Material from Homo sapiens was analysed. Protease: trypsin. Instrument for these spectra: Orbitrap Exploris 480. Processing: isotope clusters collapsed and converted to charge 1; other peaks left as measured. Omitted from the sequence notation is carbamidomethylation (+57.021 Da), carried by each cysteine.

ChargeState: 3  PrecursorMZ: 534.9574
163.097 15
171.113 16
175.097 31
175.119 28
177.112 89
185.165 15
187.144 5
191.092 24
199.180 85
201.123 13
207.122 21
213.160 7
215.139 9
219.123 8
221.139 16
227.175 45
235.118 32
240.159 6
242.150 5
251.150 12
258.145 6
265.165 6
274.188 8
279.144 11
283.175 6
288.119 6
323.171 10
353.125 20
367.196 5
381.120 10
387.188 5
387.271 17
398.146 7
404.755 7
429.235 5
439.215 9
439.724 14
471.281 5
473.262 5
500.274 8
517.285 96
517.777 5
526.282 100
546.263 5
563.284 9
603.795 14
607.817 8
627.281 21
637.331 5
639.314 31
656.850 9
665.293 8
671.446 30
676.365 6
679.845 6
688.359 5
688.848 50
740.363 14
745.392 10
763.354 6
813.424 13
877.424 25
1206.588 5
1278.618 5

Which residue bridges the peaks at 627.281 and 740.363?
The gap comes to 113.082. The residue that fits is leucine or isoleucine (L/I), residue mass 113.084.

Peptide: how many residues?
14 residues in total.

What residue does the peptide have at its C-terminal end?
Lysine, symbol K.

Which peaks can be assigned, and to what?
627.281 y5, 740.363 y6, 877.424 y7, 439.215 y7(2+), 1206.588 y10, 603.795 y10(2+), 639.314 y11(2+), 688.848 y12(2+), 745.392 y13(2+), 227.175 b2, 258.145 y2-H2O, 563.284 y5-CH4SO, 676.365 y6-CH4SO, 813.424 y7-CH4SO, 656.850 y12-CH4SO(2+), 679.845 y12-H2O(2+), 199.180 a2, 288.119 ATD internal, 387.188 VATD internal

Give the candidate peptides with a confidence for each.
ILVATDIHLGFM[Oxidation]EK
Confidence: 99%
Next best: -